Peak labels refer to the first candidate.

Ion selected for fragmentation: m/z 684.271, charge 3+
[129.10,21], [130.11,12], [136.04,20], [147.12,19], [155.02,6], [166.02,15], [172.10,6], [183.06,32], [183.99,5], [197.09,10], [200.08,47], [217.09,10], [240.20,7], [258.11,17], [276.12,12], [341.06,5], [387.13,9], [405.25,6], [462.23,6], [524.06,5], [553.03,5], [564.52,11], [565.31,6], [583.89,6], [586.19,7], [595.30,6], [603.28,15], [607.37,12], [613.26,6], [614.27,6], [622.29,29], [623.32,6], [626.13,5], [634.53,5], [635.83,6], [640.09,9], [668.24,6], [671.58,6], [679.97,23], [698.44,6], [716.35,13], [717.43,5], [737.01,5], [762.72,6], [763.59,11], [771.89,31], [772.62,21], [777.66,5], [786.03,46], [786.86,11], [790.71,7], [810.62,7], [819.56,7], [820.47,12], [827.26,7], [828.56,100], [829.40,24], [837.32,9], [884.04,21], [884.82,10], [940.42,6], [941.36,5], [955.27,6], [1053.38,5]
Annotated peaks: y1 +K at 147.12, y2 +E at 276.12, y3 +E at 405.25, y12 2+ at 786.03, b2 +AQ at 200.08, b5 +IS[Phospho]D at 595.30, y1-H2O at 129.10, y2-H2O at 258.11, y3-H2O at 387.13, y5-H3PO4 at 603.28, y6-H3PO4 at 716.35, y10-H3PO4 2+ at 622.29, y11-H3PO4 2+ at 679.97, b2-NH3 at 183.06, b4-H2O at 462.23, a2 at 172.10, y6-H3PO4 13C at 717.43
Assignment: AQIS[Phospho]DDDRQQLS[Phospho]EEEK - secure
Modified residues: phosphorylation on S4 and phosphorylation on S12 | Chemical formula: C75H125N23O40P2 | Calculated monoisotopic mass: 2049.7929 Da | Cleavages seen: 6 of 15 | Order taken from the database: A1-Q2, I3-S4, D6-E13

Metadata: Source organism: Mus musculus. Sample details: material: endothelial cells; extract: phosphopeptide enrichment, TiO2. These spectra were measured on Orbitrap Fusion Lumos. Fragment m/z values are accurate only to about 0.5.